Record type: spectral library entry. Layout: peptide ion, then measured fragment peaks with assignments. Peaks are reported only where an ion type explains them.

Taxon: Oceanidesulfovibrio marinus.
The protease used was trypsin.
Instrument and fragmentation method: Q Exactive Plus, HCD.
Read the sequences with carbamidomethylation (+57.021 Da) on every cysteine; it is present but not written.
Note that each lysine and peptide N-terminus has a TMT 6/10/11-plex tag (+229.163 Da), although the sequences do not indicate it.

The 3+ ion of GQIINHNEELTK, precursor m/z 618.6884
(110.072,100%) "imm. H"
(230.170,18%) "intact tag"
(244.092,8%) "internal NE"
(252.108,14%) "internal NH"
(376.275,34%) "y1+"
(415.250,14%) "b2+"
(438.252,9%) "b6-NH3++"
(446.763,38%) "b6++"
(477.323,77%) "y2+"
(495.272,11%) "b7-NH3++"
(503.784,43%) "b7++"
(528.334,41%) "b3+"
(550.302,15%) "y7++"
(559.794,12%) "b8-NH3++"
(568.306,40%) "b8++"
(590.407,58%) "y3+"
(612.685,14%) "precursor-H2O+++"
(613.013,82%) "precursor-NH3+++"
(624.316,25%) "b9-NH3++"
(632.827,39%) "b9++"
(641.418,36%) "b4+"
(680.860,9%) "b10-NH3++"
(689.369,9%) "b10++"
(701.438,8%) "y4-H2O+"
(719.450,45%) "y4+"
(755.461,74%) "b5+"
(830.482,8%) "y5-H2O+"
(848.491,40%) "y5+"
(892.519,8%) "b6+"
(945.510,7%) "y6-NH3+"
(962.536,31%) "y6+"
Conf.: 0.99

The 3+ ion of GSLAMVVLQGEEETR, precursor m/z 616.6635
(101.071,7%) "imm. Q"
(104.053,20%) "imm. M"
(175.119,17%) "y1+"
(185.165,9%) "internal VL-CO"
(213.160,6%) "internal VL"
(230.170,16%) "intact tag"
(242.150,12%) "internal LQ"
(276.166,24%) "y2+"
(405.209,9%) "y3+"
(415.685,9%) "y7-H2O++"
(487.307,7%) "b3+"
(534.251,11%) "y4+"
(558.344,45%) "b4+"
(663.292,7%) "y5+"
(689.385,100%) "b5+"
(720.315,61%) "y6+"
(760.458,7%) "a6+"
(788.453,74%) "b6+"
(830.364,8%) "y7-H2O+"
(831.350,19%) "y7-NH3+"
(848.374,30%) "y7+"
(887.521,32%) "b7+"
(961.458,28%) "y8+"
(1060.528,11%) "y9+"
Conf.: 0.99

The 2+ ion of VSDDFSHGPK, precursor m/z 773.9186
(230.170,81%) "intact tag"
(301.244,23%) "a1+"
(329.239,41%) "b1+"
(376.276,20%) "y1+"
(416.271,13%) "b2+"
(473.329,61%) "y2+"
(530.350,100%) "y3+"
(531.298,58%) "b3+"
(609.802,13%) "y9++"
(646.325,69%) "b4+"
(667.409,26%) "y4+"
(754.444,14%) "y5+"
(764.910,54%) "precursor-H2O++"
(793.392,13%) "b5+"
(880.426,19%) "b6+"
(901.510,44%) "y6+"
(1016.540,35%) "y7+"
(1074.505,16%) "b8+"
(1218.597,25%) "y9+"
Conf.: 0.99

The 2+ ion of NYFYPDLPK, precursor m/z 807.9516
(230.170,85%) "intact tag"
(344.212,44%) "b1+"
(376.275,100%) "y1+"
(473.328,97%) "y2+"
(479.280,15%) "a2+"
(507.276,39%) "b2+"
(586.412,84%) "y3+"
(654.344,53%) "b3+"
(789.413,14%) "a4+"
(798.492,64%) "y5+"
(817.407,53%) "b4+"
(961.555,16%) "y6+"
(1029.487,47%) "b6+"
(1142.571,14%) "b7+"
Conf.: 0.99